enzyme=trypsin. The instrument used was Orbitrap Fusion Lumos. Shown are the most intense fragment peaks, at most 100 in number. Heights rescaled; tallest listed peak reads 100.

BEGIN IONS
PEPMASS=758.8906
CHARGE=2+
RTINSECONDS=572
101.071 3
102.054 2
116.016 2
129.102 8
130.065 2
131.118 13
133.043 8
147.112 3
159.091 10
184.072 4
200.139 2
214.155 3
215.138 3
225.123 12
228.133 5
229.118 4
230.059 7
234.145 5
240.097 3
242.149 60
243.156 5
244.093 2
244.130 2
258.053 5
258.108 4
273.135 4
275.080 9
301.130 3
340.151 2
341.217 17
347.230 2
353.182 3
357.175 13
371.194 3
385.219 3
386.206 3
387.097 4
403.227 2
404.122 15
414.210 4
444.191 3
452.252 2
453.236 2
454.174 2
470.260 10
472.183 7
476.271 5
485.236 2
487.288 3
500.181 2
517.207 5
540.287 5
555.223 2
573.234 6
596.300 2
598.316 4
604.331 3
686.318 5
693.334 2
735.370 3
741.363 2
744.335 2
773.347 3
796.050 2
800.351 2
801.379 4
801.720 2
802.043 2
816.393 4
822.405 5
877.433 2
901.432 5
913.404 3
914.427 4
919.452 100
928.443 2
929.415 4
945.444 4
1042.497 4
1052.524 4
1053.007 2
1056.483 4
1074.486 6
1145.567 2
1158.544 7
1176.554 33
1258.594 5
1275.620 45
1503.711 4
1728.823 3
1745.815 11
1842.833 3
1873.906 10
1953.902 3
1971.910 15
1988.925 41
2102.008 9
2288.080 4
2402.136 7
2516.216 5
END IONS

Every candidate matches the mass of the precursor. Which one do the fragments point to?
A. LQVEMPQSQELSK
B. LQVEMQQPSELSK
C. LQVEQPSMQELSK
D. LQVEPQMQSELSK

LQVEQPSMQELSK, choice C. Matched b and y ion counts: 10 for A, 9 for B, 14 for C and 10 for D.

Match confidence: very high, 99%
Fragment ions: [(147.11, "y1"), (234.15, "y2"), (347.23, "y3"), (476.27, "y4"), (604.33, "y5"), (735.37, "y6"), (822.41, "y7"), (919.45, "y8"), (1176.55, "y10"), (1275.62, "y11"), (242.15, "b2"), (341.22, "b3"), (470.26, "b4"), (598.32, "b5"), (129.10, "y1-H2O"), (1158.54, "y10-H2O"), (1258.59, "y11-NH3"), (693.33, "y12-H2O²⁺"), (225.12, "b2-NH3"), (452.25, "b4-H2O"), (453.24, "b4-NH3"), (214.16, "a2"), (200.14, "internal QV-CO"), (228.13, "internal QV"), (229.12, "internal VE"), (240.10, "internal EQ-H2O"), (258.11, "internal EQ"), (353.18, "internal QEL-H2O"), (357.18, "internal QVE"), (371.19, "internal QEL"), (444.19, "internal QPSM"), (485.24, "internal QVEQ"), (573.23, "internal PSMQE"), (686.32, "internal PSMQEL"), (101.07, "imm. Q"), (102.05, "imm. E"), (243.16, "b2 iso1")]